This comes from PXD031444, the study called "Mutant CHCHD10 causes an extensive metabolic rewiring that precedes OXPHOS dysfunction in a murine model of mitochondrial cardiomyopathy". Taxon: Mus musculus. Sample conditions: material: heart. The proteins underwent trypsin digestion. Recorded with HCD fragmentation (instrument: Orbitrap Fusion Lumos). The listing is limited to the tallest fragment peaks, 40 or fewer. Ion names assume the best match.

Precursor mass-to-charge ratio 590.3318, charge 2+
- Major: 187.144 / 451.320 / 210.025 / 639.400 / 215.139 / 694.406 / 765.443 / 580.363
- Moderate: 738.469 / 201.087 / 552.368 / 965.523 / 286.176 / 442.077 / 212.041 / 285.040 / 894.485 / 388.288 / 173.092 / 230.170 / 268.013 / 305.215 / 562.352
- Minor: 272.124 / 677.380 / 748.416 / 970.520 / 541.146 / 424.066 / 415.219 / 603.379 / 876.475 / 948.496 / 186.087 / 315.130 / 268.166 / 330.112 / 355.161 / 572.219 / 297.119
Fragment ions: 173.092 is int(AE-CO) | 186.087 is int(AN) | 187.144 is a2 | 201.087 is int(AE) | 215.139 is b2 | 268.166 is b3-H2O | 272.124 is int(AEA) | 286.176 is b3 | 297.119 is int(EAN-H2O) | 305.215 is cleaved tag | 315.130 is int(EAN) | 415.219 is b4 | 451.320 is y1 | 562.352 is y2-H2O | 580.363 is y2 | 677.380 is y3-NH3 | 694.406 is y3 | 748.416 is y4-NH3 | 765.443 is y4 | 876.475 is y5-H2O | 894.485 is y5 | 948.496 is y6-NH3 | 965.523 is y6
Proposed peptide: TIAEANEK[TMTpro]
Conf.: very high
PTMs: a TMTpro tag on K8
Chemical formula: C44[13C]7H87N11[15N]2O18
Calculated monoisotopic mass: 1178.6468 Da
Mass error: +1.9 ppm
Share of listed intensity explained: 63%
Cleavages seen: 6 of 7
Organism: Mus musculus
Measured neutral mass: 1178.649 Da
Stretches of unproven order: T1-I2